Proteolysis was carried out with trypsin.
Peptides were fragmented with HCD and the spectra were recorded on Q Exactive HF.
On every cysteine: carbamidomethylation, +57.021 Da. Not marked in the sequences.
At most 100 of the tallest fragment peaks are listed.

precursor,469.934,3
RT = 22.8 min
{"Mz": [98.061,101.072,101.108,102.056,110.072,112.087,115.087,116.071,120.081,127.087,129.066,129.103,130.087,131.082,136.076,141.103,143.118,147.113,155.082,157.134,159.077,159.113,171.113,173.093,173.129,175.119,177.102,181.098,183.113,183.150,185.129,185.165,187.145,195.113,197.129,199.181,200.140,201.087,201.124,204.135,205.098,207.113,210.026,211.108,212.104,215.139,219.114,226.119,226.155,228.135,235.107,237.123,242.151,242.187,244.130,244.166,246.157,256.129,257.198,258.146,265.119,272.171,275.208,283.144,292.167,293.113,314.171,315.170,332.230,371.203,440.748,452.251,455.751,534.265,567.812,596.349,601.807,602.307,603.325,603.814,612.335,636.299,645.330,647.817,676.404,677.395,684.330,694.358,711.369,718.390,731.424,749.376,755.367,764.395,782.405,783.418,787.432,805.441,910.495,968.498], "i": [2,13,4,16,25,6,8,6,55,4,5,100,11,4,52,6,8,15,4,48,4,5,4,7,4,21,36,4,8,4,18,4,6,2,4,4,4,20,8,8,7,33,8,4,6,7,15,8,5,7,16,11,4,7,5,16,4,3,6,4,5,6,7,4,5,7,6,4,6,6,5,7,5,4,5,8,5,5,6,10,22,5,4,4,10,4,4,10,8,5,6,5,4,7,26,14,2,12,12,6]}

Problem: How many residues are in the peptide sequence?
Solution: 13 residues long.

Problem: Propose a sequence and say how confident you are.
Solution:
- ALAEIKADGTYKK [0.99]

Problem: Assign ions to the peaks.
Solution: 147.11: y1, 275.21: y2, 711.37: y6, 782.41: y7, 910.50: y8, 455.75: y8^2, 612.34: y11^2, 185.13: b2, 129.10: y1-18, 130.09: y1-17, 257.20: y2-18, 764.40: y7-18, 567.81: y10-18^2, 603.33: y11-18^2, 157.13: a2, 314.17: internal-LAE, 101.11: Imm-K, 102.06: Imm-E, 136.08: Imm-Y

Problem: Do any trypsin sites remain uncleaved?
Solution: The missed-cleavage count is 2, with no cut after K6 and K12.